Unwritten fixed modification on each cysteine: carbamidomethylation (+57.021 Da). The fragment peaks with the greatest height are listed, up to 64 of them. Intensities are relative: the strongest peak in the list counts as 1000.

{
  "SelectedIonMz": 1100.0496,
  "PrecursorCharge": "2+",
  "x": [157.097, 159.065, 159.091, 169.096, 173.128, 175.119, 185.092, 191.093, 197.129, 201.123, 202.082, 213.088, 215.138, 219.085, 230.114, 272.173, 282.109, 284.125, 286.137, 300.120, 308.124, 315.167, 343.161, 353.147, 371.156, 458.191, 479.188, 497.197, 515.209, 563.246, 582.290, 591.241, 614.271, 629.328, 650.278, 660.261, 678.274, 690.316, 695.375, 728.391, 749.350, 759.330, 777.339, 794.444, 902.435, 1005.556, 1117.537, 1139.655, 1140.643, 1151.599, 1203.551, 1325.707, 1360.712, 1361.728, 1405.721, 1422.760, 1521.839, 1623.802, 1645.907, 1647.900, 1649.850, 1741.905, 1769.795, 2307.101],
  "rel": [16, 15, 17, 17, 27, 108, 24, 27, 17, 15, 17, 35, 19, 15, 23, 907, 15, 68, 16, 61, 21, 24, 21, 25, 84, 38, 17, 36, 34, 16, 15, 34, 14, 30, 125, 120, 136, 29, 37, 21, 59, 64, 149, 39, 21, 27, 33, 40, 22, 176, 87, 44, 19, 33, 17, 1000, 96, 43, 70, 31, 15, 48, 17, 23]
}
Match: SPDASGYVPGEGGALLVLEDPR
Estimated probability: 99%
Modified residues: none | Molecular formula: C96H151N25O34 | Theoretical neutral mass: 2198.0855 Da | Error: -0.4 ppm | Backbone bonds with an ion: 13 of 21 | Protein: Actinorhodin polyketide putative beta-ketoacyl synthase 2 (SRIMR7_02400, A0ABY3YSM7) | Residues: 237-258 | Protein's organism: Streptomyces rimosus
Assignments: y1 (175.119) | y2 (272.173) | y5 (629.328) | y6 (728.391) | y11 (1139.655) | y13 (1325.707) | y14 (1422.760) | y15 (1521.839) | y17 (1741.905) | b2 (185.092) | b3 (300.120) | b4 (371.156) | b5 (458.191) | b6 (515.209) | b7 (678.274) | b8 (777.339) | y14-NH3 (1405.721) | b3-H2O (282.109) | b4-H2O (353.147) | b6-H2O (497.197) | b7-H2O (660.261) | b8-H2O (759.330) | a2 (157.097) | a4 (343.161) | a7 (650.278) | a8 (749.350) | internal VP (197.129) | internal PD (213.088) | internal PDA (284.125) | internal SGY (308.124) | internal PDASGY (591.241)

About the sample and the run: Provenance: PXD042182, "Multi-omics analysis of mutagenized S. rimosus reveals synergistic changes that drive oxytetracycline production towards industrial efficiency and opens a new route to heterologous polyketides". Sample species: Streptomyces rimosus subsp. rimosus. Recorded for this sample: material: cells. The protease here was trypsin. Data were collected on Q Exactive HF. Peaks come from MaxQuant's processed lists, in which most multiply charged fragments are given as 1+.